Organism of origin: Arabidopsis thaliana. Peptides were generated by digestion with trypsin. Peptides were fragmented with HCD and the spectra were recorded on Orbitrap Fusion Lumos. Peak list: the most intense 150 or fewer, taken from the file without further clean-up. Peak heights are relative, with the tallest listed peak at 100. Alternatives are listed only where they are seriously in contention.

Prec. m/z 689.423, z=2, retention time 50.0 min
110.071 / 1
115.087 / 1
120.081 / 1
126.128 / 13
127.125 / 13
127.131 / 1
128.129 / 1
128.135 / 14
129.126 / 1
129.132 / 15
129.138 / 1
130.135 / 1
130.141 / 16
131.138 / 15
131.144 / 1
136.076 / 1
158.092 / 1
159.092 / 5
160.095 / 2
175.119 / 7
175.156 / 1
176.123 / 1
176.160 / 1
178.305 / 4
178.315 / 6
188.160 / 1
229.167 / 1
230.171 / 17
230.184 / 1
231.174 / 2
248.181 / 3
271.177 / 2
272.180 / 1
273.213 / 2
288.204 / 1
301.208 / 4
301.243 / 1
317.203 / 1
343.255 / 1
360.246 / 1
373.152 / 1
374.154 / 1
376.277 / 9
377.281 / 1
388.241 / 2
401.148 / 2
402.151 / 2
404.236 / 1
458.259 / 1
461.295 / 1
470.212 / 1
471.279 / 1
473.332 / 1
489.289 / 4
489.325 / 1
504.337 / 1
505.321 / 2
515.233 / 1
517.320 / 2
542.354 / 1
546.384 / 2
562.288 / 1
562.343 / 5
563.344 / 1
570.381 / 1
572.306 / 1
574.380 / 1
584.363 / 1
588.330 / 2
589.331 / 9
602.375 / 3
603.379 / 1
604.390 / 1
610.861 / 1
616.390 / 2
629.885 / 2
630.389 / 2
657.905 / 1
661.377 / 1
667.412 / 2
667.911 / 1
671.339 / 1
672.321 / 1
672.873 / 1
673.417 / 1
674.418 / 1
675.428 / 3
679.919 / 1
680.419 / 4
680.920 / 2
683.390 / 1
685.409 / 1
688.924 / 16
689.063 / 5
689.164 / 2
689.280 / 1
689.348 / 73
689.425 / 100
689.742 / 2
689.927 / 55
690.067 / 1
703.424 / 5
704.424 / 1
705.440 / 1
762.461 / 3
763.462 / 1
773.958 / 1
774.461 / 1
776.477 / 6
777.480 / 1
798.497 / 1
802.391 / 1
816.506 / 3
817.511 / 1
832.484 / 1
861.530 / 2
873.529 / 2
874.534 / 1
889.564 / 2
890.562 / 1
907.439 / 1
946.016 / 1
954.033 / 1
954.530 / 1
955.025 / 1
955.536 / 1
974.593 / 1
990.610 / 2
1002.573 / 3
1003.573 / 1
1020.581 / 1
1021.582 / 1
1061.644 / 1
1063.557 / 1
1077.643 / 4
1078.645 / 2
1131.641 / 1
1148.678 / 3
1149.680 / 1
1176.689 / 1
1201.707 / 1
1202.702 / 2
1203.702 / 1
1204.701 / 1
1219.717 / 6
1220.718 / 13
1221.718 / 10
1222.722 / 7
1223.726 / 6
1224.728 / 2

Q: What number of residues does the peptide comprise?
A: Peptide length = 9 residues.

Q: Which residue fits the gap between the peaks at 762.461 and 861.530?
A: Delta = 99.069; match: valine (V) (residue mass 99.068).

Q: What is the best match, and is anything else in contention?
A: [TMT6plex]-SSLVGTVEK[TMT6plex] (0.99)

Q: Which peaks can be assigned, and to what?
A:
376.277	y_1
505.321	y_2
604.390	y_3
705.440	y_4
762.461	y_5
861.530	y_6
1061.644	y_8
317.203	b_1
404.236	b_2
517.320	b_3
616.390	b_4
673.417	b_5
873.529	b_7
1002.573	b_8
489.325	a_3
680.419	parent-H2O(2+)
689.425	parent(2+)
230.171	whole tag
126.128	reporter
127.125	reporter
127.131	reporter
128.129	reporter
128.135	reporter
129.126	reporter
129.132	reporter
129.138	reporter
130.135	reporter
130.141	reporter
131.138	reporter
131.144	reporter
231.174	whole tag isotope
377.281	y_1 isotope
674.418	b_5 isotope
680.920	parent-H2O(2+) isotope
689.927	parent(2+) isotope
763.462	y_5 isotope
874.534	b_7 isotope
1003.573	b_8 isotope

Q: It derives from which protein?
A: ABC transporter G family member 24 (ABCG24, Q9MAG3), residues 637 to 645 (shared; other genes: 3).